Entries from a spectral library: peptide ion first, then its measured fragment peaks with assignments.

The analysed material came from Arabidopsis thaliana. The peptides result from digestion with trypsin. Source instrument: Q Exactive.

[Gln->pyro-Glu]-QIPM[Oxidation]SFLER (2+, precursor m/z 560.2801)
(86.097 | 100) [immonium L/I],
(651.345 | 55) [y5],
(734.384 | 35) [y6-CH4SO],
(175.119 | 32) [y1],
(120.081 | 32) [immonium F],
(129.102 | 26),
(200.139 | 25),
(84.081 | 23),
(448.220 | 21) [y7(2+)],
(136.076 | 20),
(153.102 | 19),
(798.382 | 17) [y6],
(245.095 | 16) [internal PM[Oxidation]],
(197.129 | 15) [a2],
(416.222 | 15) [y7-CH4SO(2+)],
(181.097 | 15),
(564.315 | 12) [y4],
(110.072 | 11),
(831.438 | 11) [y7-CH4SO],
(84.045 | 9) [a1],
(147.112 | 9),
(417.248 | 8) [y3],
(640.231 | 7),
(158.093 | 5) [y1-NH3],
(130.087 | 5),
(822.416 | 5),
(304.162 | 5) [y2],
(318.177 | 5),
(130.065 | 5),
(155.118 | 4),
(228.133 | 3),
(141.102 | 3),
(201.123 | 3),
(173.129 | 3),
(753.319 | 3),
(289.164 | 3),
(141.066 | 3),
(193.097 | 3),
(159.113 | 3),
(253.093 | 3),
(88.040 | 3),
(431.263 | 2),
(633.339 | 2) [y5-H2O],
(226.118 | 2),
(288.137 | 1),
(199.108 | 1),
(169.133 | 1),
(102.055 | 1) [immonium E],
(101.072 | 1) [immonium Q],
(129.067 | 1)
Estimated confidence: 0.99

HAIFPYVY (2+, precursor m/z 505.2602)
(72.081 | 100) [immonium V],
(70.066 | 64) [immonium P],
(136.076 | 54) [immonium Y],
(469.256 | 52) [b4],
(86.097 | 36) [immonium L/I],
(209.103 | 33) [b2],
(182.081 | 31) [y1],
(110.072 | 28) [immonium H],
(120.081 | 26) [immonium F],
(322.187 | 25) [b3],
(165.055 | 25),
(89.060 | 23),
(304.176 | 18) [b3-H2O],
(133.086 | 17),
(129.102 | 9),
(181.108 | 9) [a2],
(84.081 | 8),
(729.373 | 7) [b6],
(441.263 | 7) [a4],
(175.119 | 6),
(159.091 | 5),
(144.066 | 4),
(147.112 | 4),
(123.044 | 4),
(701.379 | 4) [a6],
(233.129 | 3),
(281.149 | 3) [y2],
(130.086 | 3),
(84.045 | 3),
(566.310 | 3) [b5],
(333.192 | 3),
(119.050 | 3),
(177.113 | 2),
(189.087 | 2),
(87.044 | 2),
(147.044 | 2)
Estimated confidence: 0.99

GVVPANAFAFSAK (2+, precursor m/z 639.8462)
(129.102 | 100) [a2],
(120.081 | 83) [immonium F],
(136.076 | 58),
(159.113 | 42),
(157.097 | 39) [b2],
(141.102 | 39) [internal PA-CO],
(187.144 | 32),
(187.108 | 28),
(283.140 | 27) [internal PAN],
(169.097 | 25) [internal PA],
(147.113 | 25) [y1],
(229.101 | 24),
(101.072 | 23),
(175.119 | 21),
(110.072 | 19),
(130.087 | 19) [y1-NH3],
(452.251 | 17) [y4],
(1023.527 | 17) [y10],
(926.470 | 16) [y9],
(305.182 | 16) [y3],
(211.144 | 15),
(354.178 | 15) [internal PANA],
(855.432 | 14) [y8],
(523.286 | 13) [y5],
(670.359 | 12) [y6],
(143.118 | 12),
(217.081 | 11),
(246.127 | 10),
(183.149 | 10),
(215.139 | 8),
(159.093 | 7),
(102.055 | 7),
(218.151 | 5) [y2],
(512.265 | 5) [y10(2+)],
(189.087 | 5),
(173.129 | 5),
(774.401 | 4),
(741.400 | 4) [y7],
(197.128 | 4) [internal VP],
(91.055 | 4),
(133.044 | 4),
(165.103 | 4),
(114.092 | 4),
(555.264 | 4),
(219.113 | 4) [internal AF],
(130.065 | 2),
(276.167 | 2),
(186.088 | 2) [internal AN],
(572.281 | 2) [internal PANAFA],
(404.194 | 2) [internal ANAF],
(129.067 | 2),
(158.091 | 2) [internal AN-CO],
(171.112 | 2)
Estimated confidence: 0.99